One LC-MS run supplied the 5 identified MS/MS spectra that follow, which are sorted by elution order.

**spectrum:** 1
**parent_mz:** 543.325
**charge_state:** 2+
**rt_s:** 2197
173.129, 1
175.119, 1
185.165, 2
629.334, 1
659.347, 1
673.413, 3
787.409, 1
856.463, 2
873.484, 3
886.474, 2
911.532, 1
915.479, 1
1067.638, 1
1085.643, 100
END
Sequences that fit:
- LVAEGLATRR (90%)
Annotated peaks:
175.119 → y1
673.413 → y6
873.484 → y8
911.532 → b9
856.463 → y8-NH3
185.165 → a2
1085.643 → precursor

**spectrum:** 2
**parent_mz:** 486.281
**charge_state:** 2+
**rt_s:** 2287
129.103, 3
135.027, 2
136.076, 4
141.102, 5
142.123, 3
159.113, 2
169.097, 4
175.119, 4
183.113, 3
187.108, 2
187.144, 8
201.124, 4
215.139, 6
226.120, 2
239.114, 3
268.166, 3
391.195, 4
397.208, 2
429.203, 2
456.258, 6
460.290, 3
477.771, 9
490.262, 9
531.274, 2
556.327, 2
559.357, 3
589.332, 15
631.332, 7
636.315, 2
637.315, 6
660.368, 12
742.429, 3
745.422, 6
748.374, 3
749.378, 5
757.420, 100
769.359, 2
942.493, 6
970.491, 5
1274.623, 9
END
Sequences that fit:
- ITPAVVSER (98%)
Annotated peaks:
175.119 → y1
391.195 → y3
490.262 → y4
589.332 → y5
660.368 → y6
757.420 → y7
215.139 → b2
187.144 → a2
477.771 → precursor-NH3++
141.102 → PA-CO internal
159.113 → VS-CO internal
169.097 → PA internal
187.108 → VS internal
268.166 → PAV internal

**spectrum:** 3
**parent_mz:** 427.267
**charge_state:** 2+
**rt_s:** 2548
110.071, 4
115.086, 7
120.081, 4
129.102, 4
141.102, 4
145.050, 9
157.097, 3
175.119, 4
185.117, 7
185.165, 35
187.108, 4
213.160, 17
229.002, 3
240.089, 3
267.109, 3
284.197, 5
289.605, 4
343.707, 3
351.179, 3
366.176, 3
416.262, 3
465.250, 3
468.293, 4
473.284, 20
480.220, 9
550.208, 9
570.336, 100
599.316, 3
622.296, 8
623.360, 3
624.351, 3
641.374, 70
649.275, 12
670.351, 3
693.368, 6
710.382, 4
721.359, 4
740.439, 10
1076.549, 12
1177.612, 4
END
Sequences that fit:
- IVAPGGALR (98%)
Annotated peaks:
175.119 → y1
416.262 → y4
473.284 → y5
570.336 → y6
641.374 → y7
740.439 → y8
213.160 → b2
284.197 → b3
624.351 → y7-NH3
185.165 → a2

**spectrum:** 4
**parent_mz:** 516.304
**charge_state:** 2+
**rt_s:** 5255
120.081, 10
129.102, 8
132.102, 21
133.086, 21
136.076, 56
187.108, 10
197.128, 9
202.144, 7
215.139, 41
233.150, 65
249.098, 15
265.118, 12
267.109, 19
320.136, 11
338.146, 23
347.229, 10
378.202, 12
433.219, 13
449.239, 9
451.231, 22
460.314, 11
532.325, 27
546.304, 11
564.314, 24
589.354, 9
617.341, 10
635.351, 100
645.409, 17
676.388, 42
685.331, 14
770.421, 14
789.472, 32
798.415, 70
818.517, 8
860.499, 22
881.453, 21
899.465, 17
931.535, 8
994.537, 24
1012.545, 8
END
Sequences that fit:
- EIISEISKL (99%)
Annotated peaks:
132.102 → y1
347.229 → y3
460.314 → y4
589.354 → y5
676.388 → y6
789.472 → y7
215.139 → a2
Probably mixed in: EHALLAYTL (2+), giving y2 233.150, b2 267.109, b3 338.146, b4 451.231, b5 564.314, b6 635.351, b7 798.415, b8 899.465

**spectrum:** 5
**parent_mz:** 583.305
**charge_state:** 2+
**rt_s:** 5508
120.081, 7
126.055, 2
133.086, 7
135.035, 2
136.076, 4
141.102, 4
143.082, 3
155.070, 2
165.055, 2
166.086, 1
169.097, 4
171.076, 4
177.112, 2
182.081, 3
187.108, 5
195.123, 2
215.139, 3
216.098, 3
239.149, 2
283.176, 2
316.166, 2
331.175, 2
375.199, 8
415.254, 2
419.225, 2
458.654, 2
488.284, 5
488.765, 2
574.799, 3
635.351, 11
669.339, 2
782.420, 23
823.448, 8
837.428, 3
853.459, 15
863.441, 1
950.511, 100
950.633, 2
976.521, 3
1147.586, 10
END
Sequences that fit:
- NTPAFFAERL (98%)
Annotated peaks:
488.284 → y4
635.351 → y5
782.420 → y6
853.459 → y7
950.511 → y8
216.098 → b2
141.102 → PA-CO internal
169.097 → PA internal
316.166 → PAF internal
120.081 → imm(F)

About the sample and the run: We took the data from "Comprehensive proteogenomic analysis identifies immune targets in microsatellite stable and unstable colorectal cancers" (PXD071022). Organism of origin: Homo sapiens. The sample: material: primary tumor tissue (colon); clinical group: colorectal adenocarcinoma; extract: HLA class I peptides (W6/32 immunoprecipitation). Proteolytic digestion was not part of the sample preparation. Acquisition was done on Orbitrap Ascend.